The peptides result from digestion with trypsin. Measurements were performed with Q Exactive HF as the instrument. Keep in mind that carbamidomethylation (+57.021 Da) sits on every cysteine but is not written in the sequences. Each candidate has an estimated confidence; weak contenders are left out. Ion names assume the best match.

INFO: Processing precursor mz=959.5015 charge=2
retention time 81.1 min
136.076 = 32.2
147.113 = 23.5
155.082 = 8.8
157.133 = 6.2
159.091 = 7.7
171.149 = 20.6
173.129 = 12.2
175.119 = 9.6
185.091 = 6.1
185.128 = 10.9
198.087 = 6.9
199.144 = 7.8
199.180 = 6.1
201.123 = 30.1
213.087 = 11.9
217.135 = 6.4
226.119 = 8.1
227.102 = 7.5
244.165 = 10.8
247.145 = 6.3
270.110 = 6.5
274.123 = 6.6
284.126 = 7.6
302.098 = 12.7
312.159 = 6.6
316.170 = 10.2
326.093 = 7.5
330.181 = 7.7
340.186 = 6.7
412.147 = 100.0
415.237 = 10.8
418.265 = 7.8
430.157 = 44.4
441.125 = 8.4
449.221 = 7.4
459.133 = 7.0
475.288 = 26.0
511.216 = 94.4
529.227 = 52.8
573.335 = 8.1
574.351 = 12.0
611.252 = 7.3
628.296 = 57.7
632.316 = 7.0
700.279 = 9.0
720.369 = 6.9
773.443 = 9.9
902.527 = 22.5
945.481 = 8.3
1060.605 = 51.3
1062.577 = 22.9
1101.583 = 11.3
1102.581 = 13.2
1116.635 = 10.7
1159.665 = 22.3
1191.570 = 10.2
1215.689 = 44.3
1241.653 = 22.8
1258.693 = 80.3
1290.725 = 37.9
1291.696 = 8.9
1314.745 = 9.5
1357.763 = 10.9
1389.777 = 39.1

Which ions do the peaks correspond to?
y1 +K: 147.113
y4 +SAI: 418.265
y5 +G: 475.288
y6 +V: 574.351
y10: 902.527
y12 +TG: 1060.605
y13 +V: 1159.665
y14 +M: 1290.725
y15 +V: 1389.777
b4: 430.157
b5 +V: 529.227
b6 +V: 628.296
b4-H2O: 412.147
b5-H2O: 511.216
int. AI-CO: 157.133
int. VV-CO: 171.149
int. TV-CO: 173.129
int. AI: 185.128
int. VV: 199.144
int. TV: 201.123

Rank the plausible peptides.
(+42.01)-GDNTVVMVTGGTGLVGSAIK
Est. probability: 99%

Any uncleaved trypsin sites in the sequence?
No site was missed.

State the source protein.
GDP-L-fucose synthase (DPMN_046022, A0A9D4D7M2), residues 2 to 21.